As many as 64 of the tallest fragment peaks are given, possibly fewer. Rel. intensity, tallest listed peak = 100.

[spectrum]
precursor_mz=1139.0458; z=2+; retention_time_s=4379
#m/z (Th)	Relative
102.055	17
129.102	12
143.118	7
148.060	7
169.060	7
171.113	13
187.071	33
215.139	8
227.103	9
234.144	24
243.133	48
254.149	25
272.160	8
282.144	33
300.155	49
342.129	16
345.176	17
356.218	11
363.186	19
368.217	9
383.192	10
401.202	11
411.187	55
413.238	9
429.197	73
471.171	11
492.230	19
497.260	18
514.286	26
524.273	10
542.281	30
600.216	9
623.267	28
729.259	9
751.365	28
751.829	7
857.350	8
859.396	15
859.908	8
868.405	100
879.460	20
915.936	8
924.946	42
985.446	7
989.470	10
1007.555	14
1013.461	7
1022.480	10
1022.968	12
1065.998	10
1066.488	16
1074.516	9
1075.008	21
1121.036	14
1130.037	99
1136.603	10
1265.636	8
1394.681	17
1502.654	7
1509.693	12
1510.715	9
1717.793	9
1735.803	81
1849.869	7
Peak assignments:
868.405  y14++
1130.037  parent-H2O++
1735.803  y14
429.197  b4
411.187  b4-H2O
300.155  b3
243.133  int. LE
924.946  y15++
282.144  b3-H2O
187.071  b2
542.281  b5
623.267  y5
751.365  y6
514.286  a5
234.144  y2
1075.008  y18++ M+1
879.460  y7
363.186  y3
492.230  y4
345.176  y3-H2O
1394.681  y11
102.055  a1
342.129  int. PED
859.396  y14-H2O++
1007.555  y8
171.113  int. GL
129.102  y1-H2O
356.218  int. LEL
471.171  int. PEDE
401.202  a4
1065.998  b18++
1022.480  b17++
524.273  b5-H2O
989.470  y16++
1136.603  y9
1717.793  y14-H2O
413.238  int. GLEL
729.259  int. PEDEEE
1074.516  y18++
227.103  int. PE
600.216  int. PEDEE
1265.636  y10
915.936  y15-H2O++
215.139  int. LE-CO
272.160  a3
1013.461  b17-H2O++
169.060  b2-H2O
143.118  int. GL-CO
Sequences that fit:
* EGLELPEDEEEKKKMEESK - 0.99
Mods: none | Elemental formula: C95H157N23O39S | Calculated monoisotopic mass: 2276.0730 Da | Bonds covered: 16 of 18 | Precursor neutral mass: 2276.077 Da | Stretches of unproven order: P6-D8

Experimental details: Sample source (organism): Homo sapiens. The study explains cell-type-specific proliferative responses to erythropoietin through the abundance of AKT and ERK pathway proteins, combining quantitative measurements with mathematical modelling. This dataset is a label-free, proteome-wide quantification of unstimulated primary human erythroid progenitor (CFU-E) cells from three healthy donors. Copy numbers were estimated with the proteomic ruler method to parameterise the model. Protein cleavage by trypsin. Fragmentation mode: HCD.